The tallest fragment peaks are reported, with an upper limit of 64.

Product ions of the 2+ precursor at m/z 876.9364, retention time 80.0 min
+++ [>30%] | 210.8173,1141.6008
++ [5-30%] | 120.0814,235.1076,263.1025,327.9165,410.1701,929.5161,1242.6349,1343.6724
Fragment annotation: [(929.5161, "y7"), (1141.6008, "y9 +PD"), (1242.6349, "y10 +T"), (1343.6724, "y11 +T"), (263.1025, "b2 +DF"), (410.1701, "b3 +F"), (235.1076, "a2"), (120.0814, "immonium F")]
Ranked matches:
  DFFTTPDDVWQILR [probable]
Modifications: none
Chemical formula: C82H117N19O24
Precursor error: +3.6 ppm
Intensity explained: 86%
Bonds covered: 5 of 13
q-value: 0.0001
Measured neutral mass: 1751.858 Da

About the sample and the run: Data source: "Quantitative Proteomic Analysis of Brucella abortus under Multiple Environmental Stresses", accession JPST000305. The biological source of the sample is Brucella abortus. Cleavage enzyme: trypsin. The data come from Q Exactive.